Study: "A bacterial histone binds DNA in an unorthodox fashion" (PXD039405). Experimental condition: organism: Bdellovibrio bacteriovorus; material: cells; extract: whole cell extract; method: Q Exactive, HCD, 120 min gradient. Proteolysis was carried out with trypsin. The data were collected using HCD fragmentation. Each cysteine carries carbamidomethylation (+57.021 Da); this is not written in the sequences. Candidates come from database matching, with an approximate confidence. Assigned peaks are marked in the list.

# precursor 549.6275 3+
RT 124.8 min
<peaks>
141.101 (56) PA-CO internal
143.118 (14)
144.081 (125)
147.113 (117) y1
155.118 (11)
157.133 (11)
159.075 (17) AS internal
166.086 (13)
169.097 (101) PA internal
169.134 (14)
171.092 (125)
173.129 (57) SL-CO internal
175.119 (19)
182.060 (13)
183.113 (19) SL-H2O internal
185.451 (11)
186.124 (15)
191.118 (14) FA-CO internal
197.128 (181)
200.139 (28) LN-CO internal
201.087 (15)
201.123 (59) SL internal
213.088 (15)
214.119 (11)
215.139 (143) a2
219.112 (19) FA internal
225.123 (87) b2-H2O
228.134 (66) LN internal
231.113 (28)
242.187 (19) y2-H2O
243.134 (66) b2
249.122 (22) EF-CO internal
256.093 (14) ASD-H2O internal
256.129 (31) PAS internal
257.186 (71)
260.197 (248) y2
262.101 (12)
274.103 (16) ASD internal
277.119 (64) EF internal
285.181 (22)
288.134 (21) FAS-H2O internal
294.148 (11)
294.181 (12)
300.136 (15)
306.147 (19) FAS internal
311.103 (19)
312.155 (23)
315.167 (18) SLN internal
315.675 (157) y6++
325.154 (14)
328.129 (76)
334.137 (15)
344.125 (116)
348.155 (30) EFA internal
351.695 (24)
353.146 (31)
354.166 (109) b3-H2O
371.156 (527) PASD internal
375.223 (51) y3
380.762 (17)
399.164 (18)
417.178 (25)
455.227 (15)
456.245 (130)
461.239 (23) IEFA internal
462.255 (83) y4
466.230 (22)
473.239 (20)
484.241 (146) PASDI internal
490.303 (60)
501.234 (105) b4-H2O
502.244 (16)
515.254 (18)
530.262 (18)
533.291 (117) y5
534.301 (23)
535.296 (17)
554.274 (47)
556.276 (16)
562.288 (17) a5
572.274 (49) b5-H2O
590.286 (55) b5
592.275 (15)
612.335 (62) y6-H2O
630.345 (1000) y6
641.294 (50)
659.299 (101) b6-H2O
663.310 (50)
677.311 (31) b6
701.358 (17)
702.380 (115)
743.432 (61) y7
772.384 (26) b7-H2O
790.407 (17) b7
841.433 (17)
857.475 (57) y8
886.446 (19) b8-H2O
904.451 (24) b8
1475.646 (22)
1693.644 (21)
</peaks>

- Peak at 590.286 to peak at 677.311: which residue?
  The peaks are 87.025 apart, matching serine (S) with residue mass 87.032.

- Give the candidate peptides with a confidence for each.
  EIEFASLNIPASDIK
P(correct): 0.99

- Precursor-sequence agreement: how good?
  The error is +2.6 ppm relative to the theoretical m/z of 549.6260.